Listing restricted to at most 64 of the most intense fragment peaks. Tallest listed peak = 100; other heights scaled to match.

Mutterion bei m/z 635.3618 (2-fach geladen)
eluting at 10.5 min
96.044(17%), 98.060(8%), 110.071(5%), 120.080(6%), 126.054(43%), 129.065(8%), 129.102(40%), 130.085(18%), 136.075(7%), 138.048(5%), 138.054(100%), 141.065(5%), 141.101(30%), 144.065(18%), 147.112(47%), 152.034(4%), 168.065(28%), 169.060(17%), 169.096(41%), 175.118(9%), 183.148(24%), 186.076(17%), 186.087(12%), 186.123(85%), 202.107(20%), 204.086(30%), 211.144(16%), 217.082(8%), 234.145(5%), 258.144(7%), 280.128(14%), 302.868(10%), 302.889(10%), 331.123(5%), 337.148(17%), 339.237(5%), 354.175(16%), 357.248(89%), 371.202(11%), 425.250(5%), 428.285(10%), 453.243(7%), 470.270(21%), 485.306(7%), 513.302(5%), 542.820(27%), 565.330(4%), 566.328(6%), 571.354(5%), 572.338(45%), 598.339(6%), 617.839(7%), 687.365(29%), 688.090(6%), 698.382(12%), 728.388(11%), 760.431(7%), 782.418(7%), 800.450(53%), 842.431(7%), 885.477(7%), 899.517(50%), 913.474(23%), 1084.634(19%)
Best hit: GQK[Carbamidomethyl]VLDSGAPIK - 0.90
Molecular formula: C55H96N16O18 | Mass error: +0.2 ppm | Share of listed intensity explained: 57% | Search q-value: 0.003 | Source protein: ATP synthase F(1) complex catalytic subunit beta, mitochondrial (Atp5f1b, P56480) | Residues: 122-133 | Taxon: Mus musculus | Measured neutral mass: 1268.709 Da
Assigned peaks:
- 147.11: y(1)
- 357.25: y(3)
- 428.29: y(4)
- 485.31: y(5)
- 572.34: y(6)
- 687.37: y(7)
- 800.45: y(8)
- 899.52: y(9)
- 1084.63: y(10)
- 542.82: y(10)^2+
- 186.09: b(2)
- 371.20: b(3)
- 470.27: b(4)
- 698.38: b(6)
- 842.43: b(8)
- 913.47: b(9)
- 129.10: y(1)-H2O
- 130.09: y(1)-NH3
- 339.24: y(3)-H2O
- 598.34: y(11)-NH3^2+
- 169.06: b(2)-NH3
- 354.18: b(3)-NH3
- 453.24: b(4)-NH3
- 566.33: b(5)-NH3
- 885.48: a(9)
- 129.07: internal GA
- 141.10: internal AP-CO
- 169.10: internal AP
- 183.15: internal PI-CO
- 211.14: internal PI
- 331.12: internal DSGA
- 513.30: internal K[Carbamidomethyl]VLD

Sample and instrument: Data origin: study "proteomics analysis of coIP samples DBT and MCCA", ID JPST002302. Taxon: Mus musculus. Conditions of this sample: genotype: wild type; treatment: anti-DBT antibody pull-down. Proteolytic enzyme: trypsin. Acquisition: HCD on Q Exactive.